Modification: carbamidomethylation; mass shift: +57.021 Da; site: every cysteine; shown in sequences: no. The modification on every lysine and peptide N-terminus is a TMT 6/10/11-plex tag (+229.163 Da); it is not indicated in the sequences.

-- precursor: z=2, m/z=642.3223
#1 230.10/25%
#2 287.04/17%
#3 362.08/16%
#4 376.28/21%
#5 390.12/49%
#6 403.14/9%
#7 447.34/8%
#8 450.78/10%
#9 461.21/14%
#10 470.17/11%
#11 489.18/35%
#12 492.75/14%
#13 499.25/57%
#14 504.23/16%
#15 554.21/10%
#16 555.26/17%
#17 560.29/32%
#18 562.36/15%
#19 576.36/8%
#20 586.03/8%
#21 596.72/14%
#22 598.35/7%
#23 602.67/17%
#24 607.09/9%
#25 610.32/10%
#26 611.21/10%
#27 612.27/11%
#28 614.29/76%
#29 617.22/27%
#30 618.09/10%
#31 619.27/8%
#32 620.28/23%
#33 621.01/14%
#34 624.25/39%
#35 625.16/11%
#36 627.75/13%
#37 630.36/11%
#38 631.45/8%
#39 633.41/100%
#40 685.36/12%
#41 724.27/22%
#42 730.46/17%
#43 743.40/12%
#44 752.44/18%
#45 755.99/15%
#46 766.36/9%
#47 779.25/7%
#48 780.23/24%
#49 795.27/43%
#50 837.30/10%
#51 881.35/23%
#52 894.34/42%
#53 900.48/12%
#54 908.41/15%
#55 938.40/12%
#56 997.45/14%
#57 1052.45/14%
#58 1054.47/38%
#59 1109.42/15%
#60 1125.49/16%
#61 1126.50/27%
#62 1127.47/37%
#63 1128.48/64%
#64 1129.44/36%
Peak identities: 403.14 (y4); 504.23 (y5); 724.27 (y7); 795.27 (y8); 894.34 (y9); 390.12 (b1); 489.18 (b2); 560.29 (b3); 617.22 (b4); 780.23 (b5); 881.35 (b6); 938.40 (b7); 1052.45 (b8); 1109.42 (b9); 362.08 (a1); 461.21 (a2); 633.41 (parent-H2O++); 618.09 (b4 isotope)
Top hit: CVAGYTGNGR [0.99]
Chemical formula: C50[13C]4H87N16[15N]O17S; Error: +0.7 ppm; Intensity explained: 37%; Protein match: Nidogen-1 (NID1, P14543); Protein positions: 414-423; Protein's organism: Homo sapiens; Peptide ends: one end was not made by the enzyme

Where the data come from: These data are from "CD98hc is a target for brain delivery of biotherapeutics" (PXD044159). Source organism: Homo sapiens. The enzyme used for digestion was trypsin. Instrument: Orbitrap Fusion; fragmentation: CID. Expect fragment mass errors of up to 0.5 m/z.